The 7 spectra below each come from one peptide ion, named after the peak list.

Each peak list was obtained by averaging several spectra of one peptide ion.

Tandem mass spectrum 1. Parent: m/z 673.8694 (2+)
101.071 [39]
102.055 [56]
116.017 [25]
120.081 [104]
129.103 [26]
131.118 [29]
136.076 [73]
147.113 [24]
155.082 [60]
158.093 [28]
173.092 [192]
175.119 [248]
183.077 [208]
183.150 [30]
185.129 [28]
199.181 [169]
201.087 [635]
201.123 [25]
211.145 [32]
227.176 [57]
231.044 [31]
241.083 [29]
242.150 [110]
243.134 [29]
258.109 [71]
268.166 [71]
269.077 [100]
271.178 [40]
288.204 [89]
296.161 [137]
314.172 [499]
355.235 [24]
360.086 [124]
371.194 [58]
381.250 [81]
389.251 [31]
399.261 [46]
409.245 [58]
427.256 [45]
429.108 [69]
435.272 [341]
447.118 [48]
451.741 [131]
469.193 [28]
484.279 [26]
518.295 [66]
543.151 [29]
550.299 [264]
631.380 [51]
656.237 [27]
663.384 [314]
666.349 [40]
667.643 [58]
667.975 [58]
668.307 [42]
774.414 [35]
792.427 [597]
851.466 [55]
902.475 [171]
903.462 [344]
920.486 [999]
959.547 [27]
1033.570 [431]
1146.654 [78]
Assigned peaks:
  175.119 y1+
  288.204 y2+
  435.272 y3+
  550.299 y4+
  663.384 y5+
  792.427 y6+
  920.486 y7+
  1033.570 y8+
  1146.654 y9+
  201.087 b2+
  314.172 b3+
  427.256 b4+
  158.093 y1-NH3+
  271.178 y2-NH3+
  774.414 y6-H2O+
  902.475 y7-H2O+
  903.462 y7-NH3+
  451.741 y7-H2O++
  183.077 b2-H2O+
  296.161 b3-H2O+
  409.245 b4-H2O+
  666.349 b6-H2O+
  102.055 a1+
  173.092 a2+
  399.261 a4+
  185.129 internal AL
  199.181 internal LI-CO
  227.176 internal LI
  242.150 internal IQ
  243.134 internal EI
  258.109 internal QE
  355.235 internal LIQ
  371.194 internal IQE
  484.279 internal LIQE
  101.071 Imm-Q
  120.081 Imm-F
Ranking: {"EALIQEIDFLR": "99%"}
PTMs: none | Chemical formula: C61H99N15O19 | Share of listed intensity explained: 83% | Order taken from the database: E1-A2

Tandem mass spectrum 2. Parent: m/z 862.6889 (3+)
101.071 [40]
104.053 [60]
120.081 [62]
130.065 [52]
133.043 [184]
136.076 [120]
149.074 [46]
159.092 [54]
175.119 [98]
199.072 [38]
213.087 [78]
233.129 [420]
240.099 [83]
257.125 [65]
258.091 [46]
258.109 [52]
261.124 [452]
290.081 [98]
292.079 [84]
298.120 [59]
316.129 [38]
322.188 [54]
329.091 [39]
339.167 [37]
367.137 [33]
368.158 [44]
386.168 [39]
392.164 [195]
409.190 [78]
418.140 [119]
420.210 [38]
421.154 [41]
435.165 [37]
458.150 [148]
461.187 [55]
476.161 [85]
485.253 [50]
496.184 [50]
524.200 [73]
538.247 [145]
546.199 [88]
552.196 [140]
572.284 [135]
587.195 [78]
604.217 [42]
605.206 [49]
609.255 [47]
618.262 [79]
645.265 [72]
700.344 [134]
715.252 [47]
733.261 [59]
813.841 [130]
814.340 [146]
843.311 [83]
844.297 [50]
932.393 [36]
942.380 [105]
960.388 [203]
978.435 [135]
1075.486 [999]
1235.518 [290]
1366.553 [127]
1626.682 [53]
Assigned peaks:
  175.119 y1+
  322.188 y2+
  485.253 y3+
  572.284 y4+
  700.344 y5+
  978.435 y7+
  1075.486 y8+
  538.247 y8++
  1235.518 y9+
  618.262 y9++
  1366.553 y10+
  1626.682 y12+
  813.841 y12++
  316.129 b2+
  476.161 b3+
  605.206 b4+
  733.261 b5+
  960.388 b7+
  609.255 y9-H2O++
  298.120 b2-H2O+
  458.150 b3-H2O+
  587.195 b4-H2O+
  715.252 b5-H2O+
  843.311 b6-H2O+
  844.297 b6-NH3+
  942.380 b7-H2O+
  932.393 a7+
  213.087 internal PD
  233.129 internal PY-CO
  240.099 internal EQ-H2O
  257.125 internal QQ
  258.091 internal C(cam)P
  258.109 internal EQ
  261.124 internal PY
  290.081 internal C(cam)E
  292.079 internal MC(cam)
  368.158 internal EQQ-H2O
  386.168 internal EQQ
  392.164 internal PYM
  418.140 internal C(cam)EQ
  546.199 internal C(cam)EQQ
  552.196 internal PYMC(cam)
  604.217 internal WC(cam)EQ
  101.071 Imm-Q
  104.053 Imm-M
  120.081 Imm-F
  133.043 Imm-C(cam)
  136.076 Imm-Y
  159.092 Imm-W
  814.340 y12++ isotope
Ranking: {"EWC(cam)EQQVPYMC(cam)PDYQSYFR": "99%"}
PTMs: carbamidomethylation on C3 and carbamidomethylation on C11 | Chemical formula: C115H156N28O35S3 | Share of listed intensity explained: 90% | Order taken from the database: E1-W2, Q6-V7, P8-Y9, D13-Y14

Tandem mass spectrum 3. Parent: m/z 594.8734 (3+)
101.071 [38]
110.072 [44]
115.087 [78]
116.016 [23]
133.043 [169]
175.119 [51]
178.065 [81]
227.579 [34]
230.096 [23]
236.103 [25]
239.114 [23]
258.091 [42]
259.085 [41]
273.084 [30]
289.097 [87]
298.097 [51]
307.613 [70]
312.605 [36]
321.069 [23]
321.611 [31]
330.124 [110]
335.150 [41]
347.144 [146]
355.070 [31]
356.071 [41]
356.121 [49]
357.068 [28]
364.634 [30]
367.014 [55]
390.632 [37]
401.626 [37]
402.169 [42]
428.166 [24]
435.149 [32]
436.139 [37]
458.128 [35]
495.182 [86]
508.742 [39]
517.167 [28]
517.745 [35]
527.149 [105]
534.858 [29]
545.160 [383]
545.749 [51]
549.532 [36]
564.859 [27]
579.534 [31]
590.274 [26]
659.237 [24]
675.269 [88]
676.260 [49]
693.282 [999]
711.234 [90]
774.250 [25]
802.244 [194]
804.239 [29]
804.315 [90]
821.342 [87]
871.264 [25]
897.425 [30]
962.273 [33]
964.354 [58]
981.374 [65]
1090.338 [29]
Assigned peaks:
  175.119 y1+
  335.150 y2+
  495.182 y3+
  693.282 y5+
  347.144 y5++
  821.342 y6+
  981.374 y7+
  298.097 b2+
  458.128 b3+
  545.160 b4+
  273.084 b4++
  321.611 b5++
  802.244 b6+
  401.626 b6++
  962.273 b7+
  1090.338 b8+
  675.269 y5-H2O+
  676.260 y5-NH3+
  804.315 y6-NH3+
  402.169 y6-H2O++
  527.149 b4-H2O+
  312.605 b5-H2O++
  517.167 a4+
  774.250 a6+
  230.096 internal PC(cam)-CO
  258.091 internal PC(cam)
  289.097 internal C(cam)Q
  321.069 internal C(cam)C(cam)
  101.071 Imm-Q
  110.072 Imm-H
  133.043 Imm-C(cam)
Ranking: {"HC(cam)C(cam)SPC(cam)C(cam)QPTC(cam)C(cam)R": "99%"}
PTMs: carbamidomethylation on C2, carbamidomethylation on C3, carbamidomethylation on C6, carbamidomethylation on C7, carbamidomethylation on C11 and carbamidomethylation on C12 | Chemical formula: C64H103N25O23S6 | Share of listed intensity explained: 70% | Order taken from the database: H1-C2, P9-T10

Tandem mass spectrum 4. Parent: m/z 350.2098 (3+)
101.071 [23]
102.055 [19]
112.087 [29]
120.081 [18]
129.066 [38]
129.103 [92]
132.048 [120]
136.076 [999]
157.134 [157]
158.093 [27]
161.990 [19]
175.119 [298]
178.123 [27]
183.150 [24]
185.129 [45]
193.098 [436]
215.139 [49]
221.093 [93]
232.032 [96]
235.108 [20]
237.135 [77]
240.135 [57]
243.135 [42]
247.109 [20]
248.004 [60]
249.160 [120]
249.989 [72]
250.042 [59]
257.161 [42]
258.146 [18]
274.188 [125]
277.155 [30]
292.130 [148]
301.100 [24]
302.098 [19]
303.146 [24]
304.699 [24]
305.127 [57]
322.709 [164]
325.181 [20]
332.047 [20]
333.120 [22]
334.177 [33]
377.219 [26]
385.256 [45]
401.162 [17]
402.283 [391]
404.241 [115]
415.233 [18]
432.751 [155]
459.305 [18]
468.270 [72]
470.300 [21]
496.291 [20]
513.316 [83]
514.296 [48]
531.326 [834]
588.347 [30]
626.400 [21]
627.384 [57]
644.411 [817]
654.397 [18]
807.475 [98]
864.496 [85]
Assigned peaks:
  175.119 y1+
  274.188 y2+
  402.283 y3+
  531.326 y4+
  644.411 y5+
  322.709 y5++
  807.475 y6+
  404.241 y6++
  864.496 y7+
  432.751 y7++
  468.270 y8++
  185.129 b2+
  158.093 y1-NH3+
  257.161 y2-NH3+
  385.256 y3-NH3+
  513.316 y4-H2O+
  514.296 y4-NH3+
  626.400 y5-H2O+
  627.384 y5-NH3+
  157.134 a2+
  101.071 internal AG-CO
  129.066 internal AG
  193.098 internal GY-CO
  215.139 internal LE-CO
  221.093 internal GY
  240.135 internal EK-H2O
  243.135 internal LE
  249.160 internal YL-CO
  258.146 internal EK
  277.155 internal YL
  292.130 internal AGY
  334.177 internal GYL
  470.300 internal LEKV
  102.055 Imm-E
  112.087 Imm-R-NH3
  136.076 Imm-Y
Ranking: {"LAGYLEKVR": "99%"}
PTMs: none | Chemical formula: C48H81N13O13 | Share of listed intensity explained: 85% | Order taken from the database: none

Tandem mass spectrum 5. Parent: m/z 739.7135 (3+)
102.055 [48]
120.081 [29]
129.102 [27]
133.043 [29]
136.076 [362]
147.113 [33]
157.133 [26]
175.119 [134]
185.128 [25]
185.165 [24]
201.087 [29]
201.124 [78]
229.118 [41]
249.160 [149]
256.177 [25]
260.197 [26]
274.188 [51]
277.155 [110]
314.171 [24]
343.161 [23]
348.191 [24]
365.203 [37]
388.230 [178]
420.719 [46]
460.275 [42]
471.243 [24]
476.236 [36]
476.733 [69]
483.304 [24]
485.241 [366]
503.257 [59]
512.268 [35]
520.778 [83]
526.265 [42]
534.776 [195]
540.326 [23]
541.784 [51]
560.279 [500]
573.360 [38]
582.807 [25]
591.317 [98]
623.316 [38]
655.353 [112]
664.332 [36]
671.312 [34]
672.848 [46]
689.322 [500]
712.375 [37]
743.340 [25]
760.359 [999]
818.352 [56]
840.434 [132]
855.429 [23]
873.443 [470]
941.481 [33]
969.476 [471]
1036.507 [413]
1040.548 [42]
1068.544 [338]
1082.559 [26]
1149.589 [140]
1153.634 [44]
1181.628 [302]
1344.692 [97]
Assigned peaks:
  175.119 y1+
  274.188 y2+
  388.230 y3+
  503.257 y4+
  560.279 y5+
  689.322 y6+
  760.359 y7+
  873.443 y8+
  1036.507 y9+
  1149.589 y10+
  256.177 b2+
  483.304 b4+
  540.326 b5+
  655.353 b6+
  712.375 b7+
  840.434 b8+
  420.719 b8++
  969.476 b9+
  485.241 b9++
  1068.544 b10+
  534.776 b10++
  1181.628 b11+
  591.317 b11++
  1344.692 b12+
  672.848 b12++
  671.312 y6-H2O+
  855.429 y8-H2O+
  120.081 b2-NH3++
  476.236 b9-H2O++
  526.265 b10-NH3++
  582.807 b11-NH3++
  664.332 b12-NH3++
  941.481 a9+
  1040.548 a10+
  1153.634 a11+
  157.133 internal LA-CO
  185.128 internal LA
  201.087 internal AE
  201.124 internal EV-CO
  229.118 internal EV
  249.160 internal LY-CO
  277.155 internal LY
  314.171 internal LAE
  348.191 internal YLA
  102.055 Imm-E
  136.076 Imm-Y
Ranking: {"VRINGDGQEVLYLAEGDNVR": "99%"}
PTMs: none | Chemical formula: C94H153N29O33 | Share of listed intensity explained: 91% | Order taken from the database: V1-R2, I3-N4

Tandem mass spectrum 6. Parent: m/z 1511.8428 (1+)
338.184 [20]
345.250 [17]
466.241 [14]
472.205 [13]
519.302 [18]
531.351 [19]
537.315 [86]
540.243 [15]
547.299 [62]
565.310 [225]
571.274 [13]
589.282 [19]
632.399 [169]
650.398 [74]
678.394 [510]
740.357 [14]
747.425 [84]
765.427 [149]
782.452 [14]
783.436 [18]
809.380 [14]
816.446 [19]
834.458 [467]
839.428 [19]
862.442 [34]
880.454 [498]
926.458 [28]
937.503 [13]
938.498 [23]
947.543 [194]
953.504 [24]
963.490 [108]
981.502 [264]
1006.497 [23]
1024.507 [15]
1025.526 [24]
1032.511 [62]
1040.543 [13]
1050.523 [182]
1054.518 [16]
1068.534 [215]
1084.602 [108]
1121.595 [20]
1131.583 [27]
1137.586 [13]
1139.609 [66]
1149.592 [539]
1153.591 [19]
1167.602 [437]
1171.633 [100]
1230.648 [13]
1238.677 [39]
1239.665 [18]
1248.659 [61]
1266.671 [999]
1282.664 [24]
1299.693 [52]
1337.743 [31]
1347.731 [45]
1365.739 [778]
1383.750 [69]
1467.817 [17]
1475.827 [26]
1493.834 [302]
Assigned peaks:
  345.250 y3+
  531.351 y5+
  632.399 y6+
  747.425 y7+
  834.458 y8+
  947.543 y9+
  1084.602 y10+
  1171.633 y11+
  1299.693 y12+
  565.310 b5+
  678.394 b6+
  765.427 b7+
  880.454 b8+
  981.502 b9+
  1068.534 b10+
  1167.602 b11+
  1266.671 b12+
  1365.739 b13+
  816.446 y8-H2O+
  1282.664 y12-NH3+
  862.442 b8-H2O+
  963.490 b9-H2O+
  1050.523 b10-H2O+
  1149.592 b11-H2O+
  1248.659 b12-H2O+
  1347.731 b13-H2O+
  537.315 a5+
  650.398 a6+
  953.504 a9+
  1040.543 a10+
  1139.609 a11+
  1238.677 a12+
  1337.743 a13+
  1493.834 parent-H2O+
  338.184 internal SHI
  466.241 internal LQSH
  1239.665 a12+ isotope
Ranking: {"VLQSHISDTSVVVK": "99%"}
PTMs: none | Chemical formula: C66H114N18O22 | Share of listed intensity explained: 92% | Order taken from the database: V1-L2

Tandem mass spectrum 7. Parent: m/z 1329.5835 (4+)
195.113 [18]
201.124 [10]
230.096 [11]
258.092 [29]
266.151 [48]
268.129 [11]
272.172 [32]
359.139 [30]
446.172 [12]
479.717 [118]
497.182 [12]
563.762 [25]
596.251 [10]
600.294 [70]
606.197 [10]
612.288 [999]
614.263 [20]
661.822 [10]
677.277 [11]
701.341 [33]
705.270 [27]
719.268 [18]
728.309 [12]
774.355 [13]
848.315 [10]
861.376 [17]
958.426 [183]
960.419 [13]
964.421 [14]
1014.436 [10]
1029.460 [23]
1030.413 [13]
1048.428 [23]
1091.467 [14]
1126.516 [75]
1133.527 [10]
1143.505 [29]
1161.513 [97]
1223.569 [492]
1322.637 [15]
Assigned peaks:
  272.172 y2+
  600.294 y5+
  701.341 y6+
  861.376 y7+
  958.426 y8+
  479.717 y8++
  1029.460 y9+
  1126.516 y10+
  563.762 y10++
  1223.569 y11+
  612.288 y11++
  1322.637 y12+
  661.822 y12++
  964.421 y17++
  201.124 b2+
  774.355 b7+
  1048.428 b9+
  1161.513 b10+
  1030.413 b9-H2O+
  1143.505 b10-H2O+
  1133.527 a10+
  195.113 internal PP
  230.096 internal PC(cam)-CO
  258.092 internal PC(cam)
  266.151 internal PPA
  359.139 internal PC(cam)T
  446.172 internal PC(cam)TS
  606.197 internal PC(cam)TSC(cam)
  705.270 internal PC(cam)TSC(cam)V
Ranking: {"SLLESEDC(cam)NLPSNPC(cam)ATTNAC(cam)SKPIGPC(cam)LSNPC(cam)TSC(cam)VPPAPC(cam)TPC(cam)APR": "90%"}
PTMs: carbamidomethylation on C8, carbamidomethylation on C15, carbamidomethylation on C21, carbamidomethylation on C28, carbamidomethylation on C33, carbamidomethylation on C36, carbamidomethylation on C42 and carbamidomethylation on C45 | Chemical formula: C215H348N64O77S8 | Share of listed intensity explained: 95% | Order taken from the database: S1-L2, L3-D7, C8-N9, P11-N31, P32-C36, P44-A46, P47-R48

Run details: Source species: Homo sapiens. Fragmented using HCD.